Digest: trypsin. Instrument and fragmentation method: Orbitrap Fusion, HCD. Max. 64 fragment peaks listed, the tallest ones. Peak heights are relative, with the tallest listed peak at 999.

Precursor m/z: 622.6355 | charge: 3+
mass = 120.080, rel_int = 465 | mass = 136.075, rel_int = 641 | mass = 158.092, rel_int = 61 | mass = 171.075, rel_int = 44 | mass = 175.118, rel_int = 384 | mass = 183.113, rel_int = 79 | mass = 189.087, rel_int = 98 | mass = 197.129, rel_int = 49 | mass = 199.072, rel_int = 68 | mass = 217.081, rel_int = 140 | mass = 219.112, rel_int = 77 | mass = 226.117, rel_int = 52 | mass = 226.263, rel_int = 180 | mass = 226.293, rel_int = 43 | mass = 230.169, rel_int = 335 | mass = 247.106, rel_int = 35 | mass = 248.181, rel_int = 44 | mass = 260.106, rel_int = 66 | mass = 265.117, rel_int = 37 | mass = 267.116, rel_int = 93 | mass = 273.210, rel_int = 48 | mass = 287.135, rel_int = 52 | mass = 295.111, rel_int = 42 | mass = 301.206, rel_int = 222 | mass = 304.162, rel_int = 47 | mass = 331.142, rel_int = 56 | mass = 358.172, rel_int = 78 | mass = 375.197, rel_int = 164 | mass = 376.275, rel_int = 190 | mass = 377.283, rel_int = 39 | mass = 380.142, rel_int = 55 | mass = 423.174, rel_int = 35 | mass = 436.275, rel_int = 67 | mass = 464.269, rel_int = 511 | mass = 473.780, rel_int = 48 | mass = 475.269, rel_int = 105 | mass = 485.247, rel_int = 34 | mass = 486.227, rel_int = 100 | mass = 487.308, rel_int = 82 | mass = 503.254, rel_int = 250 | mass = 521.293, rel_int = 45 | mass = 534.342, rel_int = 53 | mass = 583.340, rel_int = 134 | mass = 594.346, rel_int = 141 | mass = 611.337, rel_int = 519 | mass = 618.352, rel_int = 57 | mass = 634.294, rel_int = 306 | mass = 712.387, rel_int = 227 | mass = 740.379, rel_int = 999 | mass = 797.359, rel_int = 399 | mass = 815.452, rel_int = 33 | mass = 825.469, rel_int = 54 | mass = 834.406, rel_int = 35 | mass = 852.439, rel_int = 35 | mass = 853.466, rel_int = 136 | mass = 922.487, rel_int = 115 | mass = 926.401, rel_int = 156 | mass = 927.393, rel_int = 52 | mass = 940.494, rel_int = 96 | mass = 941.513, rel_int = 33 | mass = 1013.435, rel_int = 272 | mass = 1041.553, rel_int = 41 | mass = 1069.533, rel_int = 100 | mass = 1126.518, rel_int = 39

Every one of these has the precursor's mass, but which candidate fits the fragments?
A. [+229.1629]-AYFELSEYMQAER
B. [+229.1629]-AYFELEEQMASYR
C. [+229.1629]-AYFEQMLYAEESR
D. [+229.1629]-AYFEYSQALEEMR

A. Totals of matched b and y ions: 16 for A, 8 for B, 6 for C and 6 for D.

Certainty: 0.99
Peak labels: 175.118 is y1 | 304.162 is y2 | 375.197 is y3 | 503.254 is y4 | 634.294 is y5 | 797.359 is y6 | 926.401 is y7 | 1013.435 is y8 | 1126.518 is y9 | 301.206 is b1 | 464.269 is b2 | 611.337 is b3 | 740.379 is b4 | 853.466 is b5 | 940.494 is b6 | 1069.533 is b7 | 158.092 is y1-17 | 287.135 is y2-17 | 358.172 is y3-17 | 485.247 is y4-18 | 486.227 is y4-17 | 922.487 is b6-18 | 273.210 is a1 | 436.275 is a2 | 583.340 is a3 | 712.387 is a4 | 825.469 is a5 | 189.087 is SE-28 internal | 199.072 is SE-18 internal | 217.081 is SE internal | 260.106 is MQ internal | 267.116 is YM-28 internal | 295.111 is YM internal | 331.142 is MQA internal | 380.142 is SEY internal | 120.080 is imm. F | 136.075 is imm. Y | 230.169 is intact tag